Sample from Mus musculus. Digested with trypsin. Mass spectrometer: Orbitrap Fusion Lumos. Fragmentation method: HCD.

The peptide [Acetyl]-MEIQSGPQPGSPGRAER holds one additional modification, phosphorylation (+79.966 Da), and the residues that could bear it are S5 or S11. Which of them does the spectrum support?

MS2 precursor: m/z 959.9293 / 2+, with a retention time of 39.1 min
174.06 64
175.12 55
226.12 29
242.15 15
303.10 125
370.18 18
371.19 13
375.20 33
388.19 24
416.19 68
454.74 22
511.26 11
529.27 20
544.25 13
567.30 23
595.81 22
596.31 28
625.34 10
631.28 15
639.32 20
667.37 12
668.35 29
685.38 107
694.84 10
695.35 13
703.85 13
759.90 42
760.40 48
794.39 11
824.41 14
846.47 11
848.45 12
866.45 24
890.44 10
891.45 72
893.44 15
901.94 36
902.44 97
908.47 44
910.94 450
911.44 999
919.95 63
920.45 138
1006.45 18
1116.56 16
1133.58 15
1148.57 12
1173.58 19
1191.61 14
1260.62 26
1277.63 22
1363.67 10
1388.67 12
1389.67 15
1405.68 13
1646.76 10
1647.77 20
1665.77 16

Modified at S11: [Acetyl]-MEIQSGPQPGS[Phospho]PGRAER. Supporting ion data: b5 at 631.28 and y9 at 1006.45. Fit: S11, not S5.

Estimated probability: 0.99
Interpreted peaks:
b1: 174.06
y1: 175.12
internal-PQ: 226.12
internal-IQ: 242.15
b2: 303.10
internal-QSGP: 370.18
y3: 375.20
a3: 388.19
b3: 416.19
y9-H3PO4²⁺: 454.74
b4: 544.25
y11-H3PO4²⁺: 567.30
y12-H3PO4²⁺: 595.81
y12-H3PO4²⁺ 13C: 596.31
b5: 631.28
y13-H3PO4²⁺: 639.32
y6-H2O: 667.37
y6-NH3: 668.35
y6: 685.38
y15-H3PO4²⁺: 759.90
y15-H3PO4²⁺ 13C: 760.40
y16-H3PO4²⁺: 824.41
y9-H3PO4: 908.47
precursor-H3PO4²⁺: 910.94
y9: 1006.45
y11-H3PO4: 1133.58
y13-H3PO4: 1277.63
b16-H3PO4: 1646.76
b16-H3PO4 13C: 1647.77